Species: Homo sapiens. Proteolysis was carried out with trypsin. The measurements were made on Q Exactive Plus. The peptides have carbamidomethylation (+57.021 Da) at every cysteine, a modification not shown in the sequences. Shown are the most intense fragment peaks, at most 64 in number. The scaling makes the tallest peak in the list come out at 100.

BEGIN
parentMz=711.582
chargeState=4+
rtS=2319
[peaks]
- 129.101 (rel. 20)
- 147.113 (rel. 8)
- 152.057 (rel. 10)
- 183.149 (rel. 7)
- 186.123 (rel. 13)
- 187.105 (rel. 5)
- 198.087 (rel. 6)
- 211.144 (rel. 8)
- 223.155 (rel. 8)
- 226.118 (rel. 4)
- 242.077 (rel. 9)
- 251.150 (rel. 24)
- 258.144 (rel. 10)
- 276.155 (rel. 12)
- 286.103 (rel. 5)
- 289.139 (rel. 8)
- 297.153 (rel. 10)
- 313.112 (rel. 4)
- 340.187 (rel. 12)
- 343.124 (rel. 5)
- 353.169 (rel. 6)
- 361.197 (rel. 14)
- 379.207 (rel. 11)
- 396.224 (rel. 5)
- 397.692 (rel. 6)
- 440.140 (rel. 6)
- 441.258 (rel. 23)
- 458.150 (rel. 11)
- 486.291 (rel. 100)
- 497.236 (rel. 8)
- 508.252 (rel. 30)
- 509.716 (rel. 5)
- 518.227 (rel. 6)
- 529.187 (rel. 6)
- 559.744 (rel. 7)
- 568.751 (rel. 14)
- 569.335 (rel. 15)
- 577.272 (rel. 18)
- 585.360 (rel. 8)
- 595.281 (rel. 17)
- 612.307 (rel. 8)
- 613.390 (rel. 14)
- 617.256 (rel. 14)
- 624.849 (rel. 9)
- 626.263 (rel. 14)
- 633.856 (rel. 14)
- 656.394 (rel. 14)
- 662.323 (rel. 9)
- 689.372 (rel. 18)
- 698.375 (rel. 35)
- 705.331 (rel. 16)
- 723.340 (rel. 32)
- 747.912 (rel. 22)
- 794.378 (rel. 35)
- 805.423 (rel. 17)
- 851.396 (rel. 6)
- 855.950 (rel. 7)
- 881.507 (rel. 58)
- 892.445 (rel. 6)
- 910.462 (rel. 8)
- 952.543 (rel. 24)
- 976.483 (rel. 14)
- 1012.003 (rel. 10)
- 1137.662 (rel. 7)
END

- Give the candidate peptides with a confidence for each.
  HLQESQAGS(ph)DTDVEEGKAPQAVPLEK
Estimated confidence: 98%

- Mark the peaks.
  147.113: y1, 276.155: y2, 486.291: y4, 585.360: y5, 656.394: y6, 881.507: y8, 441.258: y8(2+), 952.543: y9, 1137.662: y11, 569.335: y11(2+), 633.856: y12(2+), 698.375: y13(2+), 747.912: y14(2+), 805.423: y15(2+), 855.950: y16(2+), 251.150: b2, 379.207: b3, 508.252: b4, 595.281: b5, 723.340: b6, 794.378: b7, 397.692: b7(2+), 851.396: b8, 129.101: y1-H2O, 258.144: y2-H2O, 624.849: y12-H2O(2+), 689.372: y13-H2O(2+), 976.483: y19-H3PO4(2+), 1012.003: y20-H3PO4(2+), 361.197: b3-H2O, 577.272: b5-H2O, 289.139: b5-H2O(2+), 705.331: b6-H2O, 353.169: b6-H2O(2+), 518.227: b10-H3PO4(2+), 568.751: b11-H3PO4(2+), 626.263: b12-H3PO4(2+), 223.155: a2, 183.149: PL-CO internal, 186.123: GK internal, 211.144: PL internal, 226.118: PQ internal, 297.153: APQ internal, 340.187: PLE internal, 396.224: PQAV internal

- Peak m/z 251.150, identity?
  The peak at m/z 251.150 is b2: the first 2 residues (HL), charge 1+.